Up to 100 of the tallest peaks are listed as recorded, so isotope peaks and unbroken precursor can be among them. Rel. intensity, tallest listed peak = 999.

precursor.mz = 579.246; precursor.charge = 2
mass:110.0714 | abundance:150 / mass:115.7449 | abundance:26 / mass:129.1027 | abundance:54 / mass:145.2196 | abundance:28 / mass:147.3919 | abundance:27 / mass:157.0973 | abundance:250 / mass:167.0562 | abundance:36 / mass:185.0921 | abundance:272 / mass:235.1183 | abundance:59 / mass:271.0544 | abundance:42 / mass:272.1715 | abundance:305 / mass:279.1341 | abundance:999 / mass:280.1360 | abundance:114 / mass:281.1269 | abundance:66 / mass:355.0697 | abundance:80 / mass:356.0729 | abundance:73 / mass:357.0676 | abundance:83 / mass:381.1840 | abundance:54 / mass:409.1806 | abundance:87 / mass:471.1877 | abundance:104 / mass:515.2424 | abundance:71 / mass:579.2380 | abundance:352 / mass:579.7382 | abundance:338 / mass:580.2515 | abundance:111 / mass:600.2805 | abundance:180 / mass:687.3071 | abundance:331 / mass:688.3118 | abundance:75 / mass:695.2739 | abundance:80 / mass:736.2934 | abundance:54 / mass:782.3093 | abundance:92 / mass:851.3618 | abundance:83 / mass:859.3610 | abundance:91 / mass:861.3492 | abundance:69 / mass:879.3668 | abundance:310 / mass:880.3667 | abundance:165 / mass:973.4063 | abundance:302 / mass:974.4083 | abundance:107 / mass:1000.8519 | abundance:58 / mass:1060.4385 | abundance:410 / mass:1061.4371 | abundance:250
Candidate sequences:
* PSNGDSPSHPY (0.99)
Modified residues: none | Formula: C49H68N14O19 | Matched intensity: 67% | Cleavages seen: 6 of 10 | Species: Homo sapiens | Observed mass: 1156.477 Da
Fragment ions: imm(H) 110.07, a2 157.10, b2 185.09, internal HP 235.12, y2 279.13, y2+i 280.14, b3-H2O 281.13, b5 471.19, y5 600.28, y6 687.31, y6+i 688.31, y8 859.36, b9-H2O 861.35, b9 879.37, b9+i 880.37, y9 973.41, y9+i 974.41, y10 1060.44, y10+i 1061.44

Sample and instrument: The sample material stems from Homo sapiens. Fragmented using HCD.